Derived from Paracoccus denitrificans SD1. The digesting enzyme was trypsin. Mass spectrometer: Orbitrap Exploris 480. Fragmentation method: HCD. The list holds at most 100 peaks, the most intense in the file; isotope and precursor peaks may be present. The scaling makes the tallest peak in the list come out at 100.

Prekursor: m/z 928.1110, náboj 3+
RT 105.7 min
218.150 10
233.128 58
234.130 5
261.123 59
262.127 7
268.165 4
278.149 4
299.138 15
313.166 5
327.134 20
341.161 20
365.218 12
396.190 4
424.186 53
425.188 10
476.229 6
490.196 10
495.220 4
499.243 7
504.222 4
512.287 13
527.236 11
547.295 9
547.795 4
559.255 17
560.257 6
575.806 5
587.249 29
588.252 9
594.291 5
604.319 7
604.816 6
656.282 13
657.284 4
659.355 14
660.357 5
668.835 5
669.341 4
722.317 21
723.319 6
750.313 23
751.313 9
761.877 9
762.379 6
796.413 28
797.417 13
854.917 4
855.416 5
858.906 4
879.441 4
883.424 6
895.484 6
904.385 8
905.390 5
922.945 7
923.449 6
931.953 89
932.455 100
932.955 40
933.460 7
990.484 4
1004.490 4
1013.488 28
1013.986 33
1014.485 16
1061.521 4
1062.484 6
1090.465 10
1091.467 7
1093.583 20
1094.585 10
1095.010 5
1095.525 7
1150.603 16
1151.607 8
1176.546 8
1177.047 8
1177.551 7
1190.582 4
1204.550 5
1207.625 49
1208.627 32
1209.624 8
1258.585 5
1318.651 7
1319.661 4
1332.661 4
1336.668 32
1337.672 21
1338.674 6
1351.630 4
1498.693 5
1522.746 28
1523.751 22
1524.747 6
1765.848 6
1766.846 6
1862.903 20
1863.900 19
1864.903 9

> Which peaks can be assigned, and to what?
218.150 = y2 +AK; 365.218 = y3 +F; 512.287 = y4 +F; 659.355 = y5 +F; 796.413 = y6 +H; 895.484 = y7 +V; 1093.583 = y9 +PT; 547.295 = y9^2; 1150.603 = y10 +G; 575.806 = y10^2; 1207.625 = y11 +G; 604.319 = y11^2; 1336.668 = y12 +E; 668.835 = y12^2; 1522.746 = y13 +W; 761.877 = y13^2; 854.917 = y14^2 +W; 1765.848 = y15 +G; 883.424 = y15^2; 1862.903 = y16 +P; 931.953 = y16^2; 1013.488 = y17^2 +Y; 1095.010 = y18^2 +Y; 1176.546 = y19^2 +Y; 268.165 = b3 +VAP; 594.291 = b5 +YY; 1062.484 = b18^2; 1318.651 = y12-H2O; 922.945 = y16-H2O^2; 233.128 = PY-CO internal; 261.123 = PY internal; 299.138 = YY-CO internal; 327.134 = YY internal; 341.161 = PGW internal; 424.186 = PYY internal; 490.196 = YYY internal; 495.220 = APYY internal; 504.222 = YPGW internal; 587.249 = PYYY internal; 656.282 = PGWWE internal; 750.313 = PYYYY internal; 234.130 = PY-CO internal isotope; 262.127 = PY internal isotope; 425.188 = PYY internal isotope; 547.795 = y9^2 isotope; 588.252 = PYYY internal isotope; 604.816 = y11^2 isotope; 657.284 = PGWWE internal isotope; 660.357 = y5 isotope; 669.341 = y12^2 isotope; 751.313 = PYYYY internal isotope; 762.379 = y13^2 isotope; 797.417 = y6 isotope; 855.416 = y14^2 isotope; 923.449 = y16-H2O^2 isotope; 932.455 = y16^2 isotope; 932.955 = y16^2 2nd isotope; 933.460 = y16^2 3rd isotope; 1013.986 = y17^2 isotope; 1014.485 = y17^2 2nd isotope; 1094.585 = y9 isotope; 1151.607 = y10 isotope; 1177.047 = y19^2 isotope; 1177.551 = y19^2 2nd isotope; 1208.627 = y11 isotope; 1209.624 = y11 2nd isotope; 1319.661 = y12-H2O isotope; 1337.672 = y12 isotope; 1338.674 = y12 2nd isotope; 1523.751 = y13 isotope; 1524.747 = y13 2nd isotope; 1766.846 = y15 isotope; 1863.900 = y16 isotope; 1864.903 = y16 2nd isotope

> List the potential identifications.
VAPYYYYPGWWEGGPTVHFFFAK (confident)